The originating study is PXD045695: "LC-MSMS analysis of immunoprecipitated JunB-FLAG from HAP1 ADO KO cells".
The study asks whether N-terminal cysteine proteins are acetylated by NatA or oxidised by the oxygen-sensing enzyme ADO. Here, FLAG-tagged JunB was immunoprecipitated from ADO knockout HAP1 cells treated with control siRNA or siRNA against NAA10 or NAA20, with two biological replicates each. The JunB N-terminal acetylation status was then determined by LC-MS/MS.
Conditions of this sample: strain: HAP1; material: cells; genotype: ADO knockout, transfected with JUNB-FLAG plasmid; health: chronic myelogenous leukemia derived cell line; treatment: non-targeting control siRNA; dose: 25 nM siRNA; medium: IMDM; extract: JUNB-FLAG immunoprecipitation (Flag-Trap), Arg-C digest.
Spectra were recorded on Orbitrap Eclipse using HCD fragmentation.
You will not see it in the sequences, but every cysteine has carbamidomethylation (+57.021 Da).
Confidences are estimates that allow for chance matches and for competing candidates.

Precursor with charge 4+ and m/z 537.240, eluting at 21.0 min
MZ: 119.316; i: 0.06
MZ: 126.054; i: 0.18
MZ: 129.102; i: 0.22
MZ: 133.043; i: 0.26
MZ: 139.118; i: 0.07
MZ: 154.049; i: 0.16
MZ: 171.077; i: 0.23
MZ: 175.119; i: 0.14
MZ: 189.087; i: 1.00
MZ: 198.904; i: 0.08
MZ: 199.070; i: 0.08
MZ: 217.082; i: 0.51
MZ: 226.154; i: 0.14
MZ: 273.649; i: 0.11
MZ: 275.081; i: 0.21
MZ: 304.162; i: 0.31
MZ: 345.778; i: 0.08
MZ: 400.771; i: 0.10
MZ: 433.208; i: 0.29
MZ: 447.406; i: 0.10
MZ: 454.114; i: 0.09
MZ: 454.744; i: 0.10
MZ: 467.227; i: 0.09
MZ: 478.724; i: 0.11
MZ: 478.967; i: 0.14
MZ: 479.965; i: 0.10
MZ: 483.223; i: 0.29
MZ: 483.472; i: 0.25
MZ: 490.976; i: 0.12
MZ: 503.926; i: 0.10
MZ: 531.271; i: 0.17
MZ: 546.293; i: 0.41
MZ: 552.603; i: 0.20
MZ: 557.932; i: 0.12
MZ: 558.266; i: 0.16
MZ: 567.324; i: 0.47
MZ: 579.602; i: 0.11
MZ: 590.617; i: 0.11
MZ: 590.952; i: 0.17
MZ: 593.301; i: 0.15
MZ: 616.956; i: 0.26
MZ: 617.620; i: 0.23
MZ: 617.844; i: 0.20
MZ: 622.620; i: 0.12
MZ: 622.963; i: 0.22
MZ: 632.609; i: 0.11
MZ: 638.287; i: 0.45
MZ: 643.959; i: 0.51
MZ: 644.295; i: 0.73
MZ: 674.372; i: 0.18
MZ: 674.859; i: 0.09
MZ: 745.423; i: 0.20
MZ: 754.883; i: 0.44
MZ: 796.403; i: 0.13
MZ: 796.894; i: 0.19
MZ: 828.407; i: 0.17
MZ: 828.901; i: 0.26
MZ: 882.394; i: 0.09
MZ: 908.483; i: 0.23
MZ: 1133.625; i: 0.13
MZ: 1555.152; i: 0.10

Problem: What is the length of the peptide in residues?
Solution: It has 17 residues.

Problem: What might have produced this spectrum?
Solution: SECNM[+15.9949]CNTPKYAKLEER - secure, 99%

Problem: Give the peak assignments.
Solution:
* 133.043 = imm C(cam)
* 175.119 = y1
* 189.087 = a2
* 199.070 = b2-H2O
* 217.082 = b2
* 226.154 = PK internal
* 273.649 = y4^2
* 275.081 = CN internal
* 304.162 = y2
* 433.208 = y3
* 454.744 = y7^2
* 483.223 = y15^4
* 483.472 = y15^4 M+1
* 546.293 = y4
* 552.603 = y13^3
* 567.324 = y9^2
* 590.617 = y14^3
* 590.952 = y14^3 M+1
* 617.844 = y10^2
* 643.959 = y15^3
* 644.295 = y15^3 M+1
* 674.372 = y5
* 674.859 = y11^2
* 745.423 = y6
* 754.883 = y12^2
* 796.403 = y13-CH4SO^2
* 828.407 = y13^2
* 828.901 = y13^2 M+1
* 908.483 = y7
* 1133.625 = y9